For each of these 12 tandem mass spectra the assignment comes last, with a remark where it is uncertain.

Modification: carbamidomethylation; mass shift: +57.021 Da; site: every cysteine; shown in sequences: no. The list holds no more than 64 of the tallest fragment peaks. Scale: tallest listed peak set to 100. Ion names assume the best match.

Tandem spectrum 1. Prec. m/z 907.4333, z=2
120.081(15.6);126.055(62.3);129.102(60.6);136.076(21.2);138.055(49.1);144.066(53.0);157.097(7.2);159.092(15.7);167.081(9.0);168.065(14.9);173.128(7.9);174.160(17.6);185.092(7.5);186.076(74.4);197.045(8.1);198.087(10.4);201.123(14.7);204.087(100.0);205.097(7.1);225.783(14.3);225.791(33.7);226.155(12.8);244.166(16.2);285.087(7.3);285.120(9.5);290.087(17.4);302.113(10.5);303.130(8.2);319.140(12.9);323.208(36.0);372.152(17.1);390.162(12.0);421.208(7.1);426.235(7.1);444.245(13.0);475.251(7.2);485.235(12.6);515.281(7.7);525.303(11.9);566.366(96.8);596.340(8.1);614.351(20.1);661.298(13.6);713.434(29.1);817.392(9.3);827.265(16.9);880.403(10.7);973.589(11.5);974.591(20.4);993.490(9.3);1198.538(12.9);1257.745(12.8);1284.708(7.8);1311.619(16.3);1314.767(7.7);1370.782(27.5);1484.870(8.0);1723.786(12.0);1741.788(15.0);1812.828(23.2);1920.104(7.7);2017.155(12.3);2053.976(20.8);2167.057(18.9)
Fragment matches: 205.097 [y1+]; 319.140 [y2+]; 1198.538 [y10+]; 1311.619 [y11+]; 303.130 [b3+]; 390.162 [b4+]; 302.113 [y2-NH3+]; 285.120 [b3-H2O+]; 372.152 [b4-H2O+]; 485.235 [b5-H2O+]; 136.076 [imm. Y]; 159.092 [imm. W]
Proposed peptide: SSQSLLDSDGKTYLNW 90%

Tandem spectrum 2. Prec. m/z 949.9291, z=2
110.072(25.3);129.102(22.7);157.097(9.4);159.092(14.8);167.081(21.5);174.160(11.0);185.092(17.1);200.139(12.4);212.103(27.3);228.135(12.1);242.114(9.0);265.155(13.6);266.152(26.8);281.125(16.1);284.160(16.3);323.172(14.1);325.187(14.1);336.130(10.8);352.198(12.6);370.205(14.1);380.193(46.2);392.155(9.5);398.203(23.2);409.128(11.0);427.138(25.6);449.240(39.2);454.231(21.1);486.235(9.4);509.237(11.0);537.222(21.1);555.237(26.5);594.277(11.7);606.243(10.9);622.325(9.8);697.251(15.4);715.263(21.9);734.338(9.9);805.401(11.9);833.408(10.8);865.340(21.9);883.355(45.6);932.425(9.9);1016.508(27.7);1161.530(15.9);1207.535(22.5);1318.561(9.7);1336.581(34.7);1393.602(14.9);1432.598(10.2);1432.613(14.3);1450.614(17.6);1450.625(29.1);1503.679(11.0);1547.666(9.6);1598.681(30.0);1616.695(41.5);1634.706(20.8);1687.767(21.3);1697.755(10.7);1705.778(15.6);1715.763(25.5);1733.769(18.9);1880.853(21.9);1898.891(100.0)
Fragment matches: 265.155 [y2+]; 449.240 [y4+]; 805.401 [y8+]; 1016.508 [y10+]; 427.138 [b3+]; 555.237 [b4+]; 715.263 [b5+]; 883.355 [b7+]; 1207.535 [b10+]; 1336.581 [b11+]; 1393.602 [b12+]; 1450.625 [b13+]; 1547.666 [b14+]; 1634.706 [b15+]; 1733.769 [b16+]; 409.128 [b3-H2O+]; 537.222 [b4-H2O+]; 697.251 [b5-H2O+]; 865.340 [b7-H2O+]; 1318.561 [b11-H2O+]; 1432.613 [b13-H2O+]; 1616.695 [b15-H2O+]; 1715.763 [b16-H2O+]; 1705.778 [a16+]; 157.097 [internal PS-CO]; 167.081 [internal PS-H2O]; 185.092 [internal PS]; 200.139 [internal NL-CO]; 212.103 [internal PN]; 228.135 [internal NL]; 242.114 [internal GPS]; 266.152 [internal PAP]; 284.160 [internal PSV]; 325.187 [internal PNL]; 380.193 [internal PAPN]; 454.231 [internal PNLE]; 110.072 [imm. H]
Proposed peptide: ECHKCPAPNLEGGPSVF 99%

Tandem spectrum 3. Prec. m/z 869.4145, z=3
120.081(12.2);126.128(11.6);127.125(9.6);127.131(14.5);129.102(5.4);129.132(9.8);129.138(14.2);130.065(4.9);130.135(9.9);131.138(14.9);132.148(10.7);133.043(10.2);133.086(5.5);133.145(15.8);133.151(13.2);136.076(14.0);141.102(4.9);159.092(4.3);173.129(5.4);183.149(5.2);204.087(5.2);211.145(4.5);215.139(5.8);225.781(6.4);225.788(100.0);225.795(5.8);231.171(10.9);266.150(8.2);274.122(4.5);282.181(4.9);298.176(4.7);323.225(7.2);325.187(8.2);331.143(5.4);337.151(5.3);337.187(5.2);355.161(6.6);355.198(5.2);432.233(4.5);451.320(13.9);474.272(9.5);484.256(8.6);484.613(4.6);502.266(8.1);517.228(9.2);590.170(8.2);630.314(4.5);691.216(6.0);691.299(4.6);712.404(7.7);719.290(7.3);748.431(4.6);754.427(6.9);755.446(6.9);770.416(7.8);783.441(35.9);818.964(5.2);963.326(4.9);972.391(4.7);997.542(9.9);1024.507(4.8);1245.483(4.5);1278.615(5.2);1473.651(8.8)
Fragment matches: 231.171 [y2+]; 355.198 [b4+]; 502.266 [b5+]; 712.404 [b7+]; 783.441 [b8+]; 1473.651 [b14+]; 337.187 [b4-H2O+]; 484.256 [b5-H2O+]; 141.102 [a2+]; 474.272 [a5+]; 755.446 [a8+]; 120.081 [imm. F]; 133.043 [imm. C(cam)]
Proposed peptide: APSVFPLAPCCGDTPSSTVTLGCLV 90%

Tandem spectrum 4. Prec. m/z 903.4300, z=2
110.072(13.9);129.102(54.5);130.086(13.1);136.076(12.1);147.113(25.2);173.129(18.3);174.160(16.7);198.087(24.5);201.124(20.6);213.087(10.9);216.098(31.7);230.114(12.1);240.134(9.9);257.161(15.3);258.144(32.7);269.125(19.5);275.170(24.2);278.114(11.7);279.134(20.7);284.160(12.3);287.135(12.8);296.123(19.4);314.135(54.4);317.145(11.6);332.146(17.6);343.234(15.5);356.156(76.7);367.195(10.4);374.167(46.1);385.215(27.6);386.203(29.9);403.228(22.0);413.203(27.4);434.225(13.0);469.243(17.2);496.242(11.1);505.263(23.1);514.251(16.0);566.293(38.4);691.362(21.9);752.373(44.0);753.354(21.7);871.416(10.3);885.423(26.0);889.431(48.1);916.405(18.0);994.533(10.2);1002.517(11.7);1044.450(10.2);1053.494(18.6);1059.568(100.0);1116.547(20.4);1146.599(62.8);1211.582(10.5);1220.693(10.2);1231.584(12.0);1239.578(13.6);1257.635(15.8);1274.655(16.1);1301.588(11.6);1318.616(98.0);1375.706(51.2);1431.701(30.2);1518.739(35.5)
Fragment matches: 147.113 [y1+]; 275.170 [y2+]; 403.228 [y3+]; 566.293 [y4+]; 752.373 [y5+]; 889.431 [y6+]; 1002.517 [y7+]; 1231.584 [y9+]; 1318.616 [y10+]; 1431.701 [y11+]; 1518.739 [y12+]; 287.135 [b3+]; 374.167 [b4+]; 1053.494 [b10+]; 1239.578 [b11+]; 129.102 [y1-H2O+]; 130.086 [y1-NH3+]; 257.161 [y2-H2O+]; 258.144 [y2-NH3+]; 386.203 [y3-NH3+]; 1301.588 [y10-NH3+]; 269.125 [b3-H2O+]; 356.156 [b4-H2O+]; 469.243 [b5-H2O+]; 1211.582 [a11+]; 173.129 [internal SI-CO]; 198.087 [internal SQ-H2O]; 201.124 [internal SI]; 216.098 [internal SQ]; 110.072 [imm. H]; 136.076 [imm. Y]
Proposed peptide: ASQSISN[+0.9840]NLHWYQQK picked at isotope +1 90%

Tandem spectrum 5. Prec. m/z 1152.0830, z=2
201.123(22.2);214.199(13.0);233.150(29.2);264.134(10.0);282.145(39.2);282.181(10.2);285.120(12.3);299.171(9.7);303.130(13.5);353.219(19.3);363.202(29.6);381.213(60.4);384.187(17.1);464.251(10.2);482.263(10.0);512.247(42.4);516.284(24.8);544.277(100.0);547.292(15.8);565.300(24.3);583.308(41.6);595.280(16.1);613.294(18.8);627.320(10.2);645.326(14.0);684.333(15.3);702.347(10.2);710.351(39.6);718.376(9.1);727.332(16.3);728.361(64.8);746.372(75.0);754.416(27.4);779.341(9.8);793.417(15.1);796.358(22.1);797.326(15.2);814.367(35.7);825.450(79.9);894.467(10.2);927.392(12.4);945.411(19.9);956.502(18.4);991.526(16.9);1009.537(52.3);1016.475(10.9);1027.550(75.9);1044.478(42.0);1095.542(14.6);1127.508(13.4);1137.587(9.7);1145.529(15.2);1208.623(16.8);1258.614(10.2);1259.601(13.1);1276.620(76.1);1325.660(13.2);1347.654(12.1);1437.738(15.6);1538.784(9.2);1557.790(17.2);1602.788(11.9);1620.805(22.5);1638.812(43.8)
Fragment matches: 233.150 [y2+]; 1276.620 [y13+]; 1347.654 [y14+]; 1557.790 [y16+]; 583.308 [b6+]; 746.372 [b7+]; 956.502 [b9+]; 1027.550 [b10+]; 1538.784 [b16+]; 1258.614 [y13-H2O+]; 1259.601 [y13-NH3+]; 282.145 [b3-H2O+]; 565.300 [b6-H2O+]; 728.361 [b7-H2O+]; 1009.537 [b10-H2O+]; 718.376 [a7+]; 282.181 [internal PLA]; 285.120 [internal TNS-H2O]; 303.130 [internal TNS]; 381.213 [internal PPSV]; 384.187 [internal PGSAA]; 512.247 [internal PGSAAQ]; 544.277 [internal PPSVY]
Proposed peptide: TTPPSVYPLAPGSAAQTNSMVTL 90%

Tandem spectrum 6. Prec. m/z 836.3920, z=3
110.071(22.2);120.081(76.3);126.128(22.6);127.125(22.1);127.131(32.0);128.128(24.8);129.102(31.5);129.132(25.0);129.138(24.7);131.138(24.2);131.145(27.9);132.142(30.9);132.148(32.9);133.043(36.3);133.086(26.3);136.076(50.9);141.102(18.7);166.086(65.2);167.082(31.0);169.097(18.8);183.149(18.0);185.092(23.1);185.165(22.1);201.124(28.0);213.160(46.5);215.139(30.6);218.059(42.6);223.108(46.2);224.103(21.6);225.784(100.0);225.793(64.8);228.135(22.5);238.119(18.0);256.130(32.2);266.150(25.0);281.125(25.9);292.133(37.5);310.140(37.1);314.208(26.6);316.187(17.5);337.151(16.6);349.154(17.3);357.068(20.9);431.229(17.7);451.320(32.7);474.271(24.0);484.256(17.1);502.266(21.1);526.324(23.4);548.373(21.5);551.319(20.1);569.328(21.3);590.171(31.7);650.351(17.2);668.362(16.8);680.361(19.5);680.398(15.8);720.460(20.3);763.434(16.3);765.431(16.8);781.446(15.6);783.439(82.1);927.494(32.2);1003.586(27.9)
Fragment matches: 292.133 [y2+]; 349.154 [y3+]; 169.097 [b2+]; 256.130 [b3+]; 502.266 [b5+]; 783.439 [b8+]; 238.119 [b3-H2O+]; 484.256 [b5-H2O+]; 765.431 [b8-H2O+]; 141.102 [a2+]; 228.135 [a3+]; 474.271 [a5+]; 120.081 [imm. F]; 133.043 [imm. C(cam)]
Proposed peptide: APSVFPLAPCCGDTPSSTVTLGCL 90%

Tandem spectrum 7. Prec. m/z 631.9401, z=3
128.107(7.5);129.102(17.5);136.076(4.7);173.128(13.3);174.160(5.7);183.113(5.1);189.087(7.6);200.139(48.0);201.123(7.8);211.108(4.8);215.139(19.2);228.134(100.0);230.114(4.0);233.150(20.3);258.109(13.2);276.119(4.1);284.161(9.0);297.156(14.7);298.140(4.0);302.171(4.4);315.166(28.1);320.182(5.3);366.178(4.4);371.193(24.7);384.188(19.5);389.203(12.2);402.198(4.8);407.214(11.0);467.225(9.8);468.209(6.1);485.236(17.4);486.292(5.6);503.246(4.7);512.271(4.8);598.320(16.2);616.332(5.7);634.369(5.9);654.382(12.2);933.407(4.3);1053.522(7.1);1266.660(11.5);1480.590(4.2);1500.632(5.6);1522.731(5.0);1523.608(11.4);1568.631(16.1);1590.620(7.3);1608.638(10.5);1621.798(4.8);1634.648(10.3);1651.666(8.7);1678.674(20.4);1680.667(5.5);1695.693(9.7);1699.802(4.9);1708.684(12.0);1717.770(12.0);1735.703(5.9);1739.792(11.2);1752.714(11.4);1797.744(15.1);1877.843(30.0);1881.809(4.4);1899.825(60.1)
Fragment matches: 389.203 [y3+]; 402.198 [y7++]; 1568.631 [y13+]; 129.102 [y1-H2O+]; 371.193 [y3-H2O+]; 211.108 [b2-H2O+]; 201.123 [a2+]
Proposed peptide: VEPMEQFDDEDGLP[+15.9949]EK 50%

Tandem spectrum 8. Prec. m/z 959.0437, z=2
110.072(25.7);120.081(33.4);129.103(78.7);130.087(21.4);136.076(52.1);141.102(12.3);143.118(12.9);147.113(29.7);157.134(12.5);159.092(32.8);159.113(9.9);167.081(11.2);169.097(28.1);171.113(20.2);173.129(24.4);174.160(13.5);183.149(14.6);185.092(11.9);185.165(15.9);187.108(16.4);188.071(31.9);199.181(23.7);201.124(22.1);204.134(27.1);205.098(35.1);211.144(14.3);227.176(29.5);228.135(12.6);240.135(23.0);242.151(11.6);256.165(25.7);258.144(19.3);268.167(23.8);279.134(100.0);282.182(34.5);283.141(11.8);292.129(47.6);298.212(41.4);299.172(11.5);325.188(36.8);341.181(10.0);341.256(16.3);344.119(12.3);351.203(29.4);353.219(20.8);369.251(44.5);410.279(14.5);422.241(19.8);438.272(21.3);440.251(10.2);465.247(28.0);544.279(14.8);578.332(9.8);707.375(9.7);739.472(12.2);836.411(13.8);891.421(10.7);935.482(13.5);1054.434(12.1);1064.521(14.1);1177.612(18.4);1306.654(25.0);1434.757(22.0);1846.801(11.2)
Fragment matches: 147.113 [y1+]; 204.134 [y2+]; 351.203 [y3+]; 465.247 [y4+]; 578.332 [y5+]; 707.375 [y6+]; 836.411 [y7+]; 935.482 [y8+]; 1064.521 [y9+]; 1177.612 [y10+]; 1306.654 [y11+]; 1434.757 [y12+]; 227.176 [b2+]; 298.212 [b3+]; 369.251 [b4+]; 739.472 [b7+]; 129.103 [y1-H2O+]; 130.087 [y1-NH3+]; 187.108 [y2-NH3+]; 199.181 [a2+]; 341.256 [a4+]; 256.165 [internal LAA]; 120.081 [imm. F]
Proposed peptide: ILAALKELEVEEINFGK picked at isotope +1 99%

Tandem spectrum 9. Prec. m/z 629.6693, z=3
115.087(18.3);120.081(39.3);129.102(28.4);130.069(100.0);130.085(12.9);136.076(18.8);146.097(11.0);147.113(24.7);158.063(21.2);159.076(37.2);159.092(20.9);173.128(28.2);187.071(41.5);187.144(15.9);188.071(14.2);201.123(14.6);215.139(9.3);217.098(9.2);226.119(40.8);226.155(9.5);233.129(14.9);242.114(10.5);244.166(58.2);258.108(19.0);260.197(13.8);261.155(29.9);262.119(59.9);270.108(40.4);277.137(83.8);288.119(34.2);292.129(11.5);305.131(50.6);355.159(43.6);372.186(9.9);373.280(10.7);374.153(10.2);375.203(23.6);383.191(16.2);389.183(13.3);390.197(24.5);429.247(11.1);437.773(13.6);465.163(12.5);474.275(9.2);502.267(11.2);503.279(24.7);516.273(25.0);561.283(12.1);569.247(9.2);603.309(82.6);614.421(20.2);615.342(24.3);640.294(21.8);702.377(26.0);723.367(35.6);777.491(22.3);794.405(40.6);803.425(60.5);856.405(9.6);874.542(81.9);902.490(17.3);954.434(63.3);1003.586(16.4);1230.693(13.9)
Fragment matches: 147.113 [y1+]; 260.197 [y2+]; 373.280 [y3+]; 187.144 [y3++]; 614.421 [y6+]; 777.491 [y7+]; 874.542 [y8+]; 437.773 [y8++]; 1003.586 [y9+]; 187.071 [b2+]; 288.119 [b3+]; 129.102 [y1-H2O+]; 130.085 [y1-NH3+]; 270.108 [b3-H2O+]; 383.191 [b4-H2O+]; 640.294 [b7-H2O+]; 159.076 [a2+]; 258.108 [internal GEA]; 292.129 [internal YGA]; 355.159 [internal PQE]; 389.183 [internal PYGA]; 502.267 [internal PYGAL]; 136.076 [imm. Y]
Proposed peptide: DATLGEAPQEPYGALLLK picked at isotope +1 99%

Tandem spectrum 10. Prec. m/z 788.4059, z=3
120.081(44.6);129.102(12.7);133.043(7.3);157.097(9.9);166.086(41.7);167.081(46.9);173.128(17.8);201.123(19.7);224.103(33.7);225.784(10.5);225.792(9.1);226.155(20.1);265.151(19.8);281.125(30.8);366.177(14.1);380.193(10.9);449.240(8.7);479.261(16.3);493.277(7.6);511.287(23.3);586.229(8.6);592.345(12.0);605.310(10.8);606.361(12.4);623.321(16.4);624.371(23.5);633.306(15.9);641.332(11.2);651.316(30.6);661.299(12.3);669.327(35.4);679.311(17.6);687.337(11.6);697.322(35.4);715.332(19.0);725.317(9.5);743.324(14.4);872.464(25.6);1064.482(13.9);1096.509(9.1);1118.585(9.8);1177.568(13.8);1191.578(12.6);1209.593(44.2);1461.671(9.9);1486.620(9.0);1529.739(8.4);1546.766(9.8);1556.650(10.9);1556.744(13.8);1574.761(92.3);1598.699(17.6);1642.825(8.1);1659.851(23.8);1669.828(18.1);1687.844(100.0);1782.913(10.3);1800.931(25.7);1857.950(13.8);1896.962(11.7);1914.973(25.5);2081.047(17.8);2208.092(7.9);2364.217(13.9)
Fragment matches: 166.086 [y1+]; 265.151 [y2+]; 449.240 [y4+]; 624.371 [b6+]; 1209.593 [b12+]; 1574.761 [b16+]; 1687.844 [b17+]; 1800.931 [b18+]; 1857.950 [b19+]; 1914.973 [b20+]; 606.361 [b6-H2O+]; 1191.578 [b12-H2O+]; 1556.744 [b16-H2O+]; 1669.828 [b17-H2O+]; 1782.913 [b18-H2O+]; 1896.962 [b20-H2O+]; 2081.047 [b22-H2O+]; 1546.766 [a16+]; 1659.851 [a17+]; 226.155 [internal PK]; 366.177 [internal PPGN]; 479.261 [internal PPGNI]; 511.287 [internal PKPST]; 586.229 [internal PPGSSC]; 592.345 [internal PPGNIL]; 120.081 [imm. F]; 133.043 [imm. C(cam)]
Proposed peptide: IPKPSTPPGSSCPPGNILGGPSVF 90%

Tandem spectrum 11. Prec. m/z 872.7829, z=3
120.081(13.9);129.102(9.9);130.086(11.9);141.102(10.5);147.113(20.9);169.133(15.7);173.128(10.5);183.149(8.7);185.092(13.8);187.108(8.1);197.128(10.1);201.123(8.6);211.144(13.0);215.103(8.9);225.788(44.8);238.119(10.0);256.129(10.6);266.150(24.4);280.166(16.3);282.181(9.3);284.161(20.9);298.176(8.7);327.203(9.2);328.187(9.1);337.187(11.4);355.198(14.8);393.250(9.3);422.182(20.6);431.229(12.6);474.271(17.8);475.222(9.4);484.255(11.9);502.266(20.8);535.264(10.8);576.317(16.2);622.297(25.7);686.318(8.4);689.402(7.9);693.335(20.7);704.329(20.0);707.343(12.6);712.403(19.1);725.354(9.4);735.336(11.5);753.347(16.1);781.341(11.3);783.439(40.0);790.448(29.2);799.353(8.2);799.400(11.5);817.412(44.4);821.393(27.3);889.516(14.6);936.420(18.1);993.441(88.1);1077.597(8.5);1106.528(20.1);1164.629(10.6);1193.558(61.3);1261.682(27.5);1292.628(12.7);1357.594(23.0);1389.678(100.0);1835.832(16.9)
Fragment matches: 422.182 [y3+]; 535.264 [y4+]; 622.297 [y5+]; 693.335 [y6+]; 821.393 [y7+]; 936.420 [y8+]; 993.441 [y9+]; 1106.528 [y10+]; 1193.558 [y11+]; 1292.628 [y12+]; 1389.678 [y13+]; 215.103 [b2+]; 328.187 [b3+]; 475.222 [b4+]; 704.329 [b6+]; 817.412 [b7+]; 686.318 [b6-H2O+]; 799.400 [b7-H2O+]; 187.108 [a2+]; 169.133 [internal PV-CO]; 173.128 [internal LS-CO]; 183.149 [internal IP-CO]; 197.128 [internal PV]; 201.123 [internal LS]; 211.144 [internal IP]; 266.150 [internal PVS-H2O]; 280.166 [internal PLS-H2O]; 284.161 [internal PVS]; 298.176 [internal PLS]
Proposed peptide: DVLM[+15.9949]TQIPLSLPVSLGDQASISCR 50%; else DVLM[+15.9949]TQLPLSLPVSLGDQASISCR 25%

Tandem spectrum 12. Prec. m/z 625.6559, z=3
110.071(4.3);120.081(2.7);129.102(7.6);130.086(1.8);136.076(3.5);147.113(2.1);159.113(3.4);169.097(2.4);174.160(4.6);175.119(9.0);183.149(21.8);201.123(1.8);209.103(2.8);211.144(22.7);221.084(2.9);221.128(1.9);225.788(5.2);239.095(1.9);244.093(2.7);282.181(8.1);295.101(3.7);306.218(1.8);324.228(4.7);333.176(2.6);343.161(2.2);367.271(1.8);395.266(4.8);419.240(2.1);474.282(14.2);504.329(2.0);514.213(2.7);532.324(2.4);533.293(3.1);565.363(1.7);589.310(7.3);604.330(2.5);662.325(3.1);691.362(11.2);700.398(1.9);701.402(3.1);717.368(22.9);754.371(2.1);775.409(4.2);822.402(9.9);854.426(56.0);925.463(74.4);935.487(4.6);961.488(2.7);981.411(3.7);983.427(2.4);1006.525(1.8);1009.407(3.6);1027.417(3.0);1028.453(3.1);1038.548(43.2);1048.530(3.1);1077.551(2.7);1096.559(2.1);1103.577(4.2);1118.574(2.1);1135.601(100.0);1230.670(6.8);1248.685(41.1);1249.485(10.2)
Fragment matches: 147.113 [y1+]; 333.176 [y3+]; 533.293 [y5+]; 604.330 [y6+]; 691.362 [y7+]; 822.402 [y8+]; 935.487 [y9+]; 1006.525 [y10+]; 1103.577 [y11+]; 244.093 [b2+]; 343.161 [b3+]; 129.102 [y1-H2O+]; 130.086 [y1-NH3+]; 754.371 [b7-H2O+]
Proposed peptide: ENVLTQSPAIMSASLGEK 40%

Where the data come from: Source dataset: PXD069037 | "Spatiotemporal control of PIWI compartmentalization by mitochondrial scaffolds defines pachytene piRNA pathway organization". Origin (species): Mus musculus. The study asks how the mitochondrial scaffold protein ASZ1 organises pachytene piRNA biogenesis. ASZ1 was immunoprecipitated from adult wild-type mouse testes, with rabbit IgG as the control, and co-purifying proteins were identified by mass spectrometry. Protease for the digest: trypsin. Instrument | Q Exactive. The peak lists were processed by MaxQuant, which moves fragments of known charge to their 1+ m/z.